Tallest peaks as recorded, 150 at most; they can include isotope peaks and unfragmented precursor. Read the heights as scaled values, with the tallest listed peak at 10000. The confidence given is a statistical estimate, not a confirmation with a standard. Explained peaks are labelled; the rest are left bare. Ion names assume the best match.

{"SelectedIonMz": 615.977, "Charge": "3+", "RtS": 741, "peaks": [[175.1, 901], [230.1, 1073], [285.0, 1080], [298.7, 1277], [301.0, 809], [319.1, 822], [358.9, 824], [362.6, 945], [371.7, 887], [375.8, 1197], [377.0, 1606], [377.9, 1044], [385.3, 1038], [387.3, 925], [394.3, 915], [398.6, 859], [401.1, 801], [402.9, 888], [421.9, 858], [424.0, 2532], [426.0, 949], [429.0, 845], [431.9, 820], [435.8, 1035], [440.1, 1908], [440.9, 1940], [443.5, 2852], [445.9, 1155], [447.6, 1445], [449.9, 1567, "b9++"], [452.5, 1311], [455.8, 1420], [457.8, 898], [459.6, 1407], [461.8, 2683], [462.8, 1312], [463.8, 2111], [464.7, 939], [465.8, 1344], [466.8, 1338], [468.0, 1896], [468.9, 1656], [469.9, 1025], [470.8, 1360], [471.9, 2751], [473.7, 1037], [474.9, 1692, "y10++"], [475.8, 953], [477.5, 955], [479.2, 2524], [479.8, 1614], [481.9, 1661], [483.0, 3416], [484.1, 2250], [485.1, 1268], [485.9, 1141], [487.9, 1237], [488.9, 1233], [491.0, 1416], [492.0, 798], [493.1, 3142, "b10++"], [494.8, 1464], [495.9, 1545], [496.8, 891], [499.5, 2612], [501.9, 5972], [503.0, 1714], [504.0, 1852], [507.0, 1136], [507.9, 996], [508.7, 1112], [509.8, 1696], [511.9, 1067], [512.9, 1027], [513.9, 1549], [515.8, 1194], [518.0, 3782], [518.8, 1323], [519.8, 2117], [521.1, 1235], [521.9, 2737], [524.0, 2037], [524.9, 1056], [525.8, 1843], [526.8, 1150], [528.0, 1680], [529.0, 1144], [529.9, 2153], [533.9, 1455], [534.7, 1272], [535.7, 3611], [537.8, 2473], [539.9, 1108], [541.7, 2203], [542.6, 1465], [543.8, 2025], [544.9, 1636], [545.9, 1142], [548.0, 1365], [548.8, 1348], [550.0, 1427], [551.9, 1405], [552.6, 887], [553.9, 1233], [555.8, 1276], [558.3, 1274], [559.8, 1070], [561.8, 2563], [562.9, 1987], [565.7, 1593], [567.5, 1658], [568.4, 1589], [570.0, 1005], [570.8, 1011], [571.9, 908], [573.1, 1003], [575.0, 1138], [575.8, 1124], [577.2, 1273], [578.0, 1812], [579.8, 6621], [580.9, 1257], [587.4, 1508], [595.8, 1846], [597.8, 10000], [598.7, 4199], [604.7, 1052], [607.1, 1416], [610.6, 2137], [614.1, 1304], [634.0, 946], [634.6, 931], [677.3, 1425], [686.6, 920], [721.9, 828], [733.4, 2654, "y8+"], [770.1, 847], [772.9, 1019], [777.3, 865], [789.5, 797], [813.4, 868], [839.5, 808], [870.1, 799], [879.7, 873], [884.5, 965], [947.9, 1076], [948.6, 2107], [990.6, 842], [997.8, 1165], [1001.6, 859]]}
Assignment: GRASSHSSQSQGGGSVTKK 0.90
Elemental formula: C72H124N28O29 | Share of listed intensity explained: 4% | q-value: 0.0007 | Protein: Prelamin-A/C (Lmna, P48678) | Order not shown by the fragments: G1-Q9, G12-K19

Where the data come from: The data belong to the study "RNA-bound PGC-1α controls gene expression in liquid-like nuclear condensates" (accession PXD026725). In terms of species, the sample is from Mus musculus. The study asks how the C-terminal domain of the transcriptional coactivator PGC-1α binds RNA and assembles protein complexes in muscle cells. Recombinant His-tagged PGC-1α CTD was used to pull down interacting proteins from C2C12 myotube nuclear extracts, with or without RNase treatment, against no-bait controls; TMT proteomics was also performed. Enzyme used for proteolysis: trypsin. Fragments were measured at unit resolution, so match them within 0.5 m/z.